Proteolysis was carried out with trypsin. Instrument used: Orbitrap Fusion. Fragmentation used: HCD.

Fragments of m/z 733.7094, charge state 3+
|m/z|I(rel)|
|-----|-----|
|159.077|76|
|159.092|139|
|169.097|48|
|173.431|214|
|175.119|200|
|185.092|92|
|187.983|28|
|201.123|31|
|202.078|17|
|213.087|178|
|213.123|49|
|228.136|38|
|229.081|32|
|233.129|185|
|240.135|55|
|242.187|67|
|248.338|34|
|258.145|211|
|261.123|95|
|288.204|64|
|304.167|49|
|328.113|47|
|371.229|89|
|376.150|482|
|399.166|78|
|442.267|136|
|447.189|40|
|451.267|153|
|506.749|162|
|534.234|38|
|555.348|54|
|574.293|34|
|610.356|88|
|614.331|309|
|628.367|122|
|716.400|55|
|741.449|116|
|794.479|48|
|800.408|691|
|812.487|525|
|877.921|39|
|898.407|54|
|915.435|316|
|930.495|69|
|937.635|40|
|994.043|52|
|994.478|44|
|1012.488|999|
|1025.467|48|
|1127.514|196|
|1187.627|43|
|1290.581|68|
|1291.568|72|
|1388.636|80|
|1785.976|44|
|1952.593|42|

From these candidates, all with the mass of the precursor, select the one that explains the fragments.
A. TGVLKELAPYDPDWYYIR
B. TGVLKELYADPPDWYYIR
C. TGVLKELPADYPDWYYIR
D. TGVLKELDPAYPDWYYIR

Pick A, TGVLKELAPYDPDWYYIR. Looking at matched b and y ions, we get 17 for A, 14 for B, 15 for C and 14 for D.

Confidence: 0.99
Assigned peaks: 159.077 (b(2)+); 159.092 (imm W); 169.097 (int AP); 175.119 (y(1)+); 185.092 (int DP-CO); 213.087 (int DP); 233.129 (int PY-CO); 240.135 (b(3)-H2O+); 242.187 (int LK); 258.145 (b(3)+); 261.123 (int PY); 288.204 (y(2)+); 328.113 (int DPD); 371.229 (b(4)+); 376.150 (int PYD); 399.166 (int PDW); 442.267 (int KELA); 447.189 (int APYD); 451.267 (y(3)+); 506.749 (y(7)++); 610.356 (b(6)-H2O+); 614.331 (y(4)+); 628.367 (b(6)+); 741.449 (b(7)+); 794.479 (b(8)-H2O+); 800.408 (y(5)+); 812.487 (b(8)+); 898.407 (y(6)-NH3+); 915.435 (y(6)+); 994.478 (y(7)-H2O+); 1012.488 (y(7)+); 1127.514 (y(8)+); 1187.627 (b(11)+); 1290.581 (y(9)+)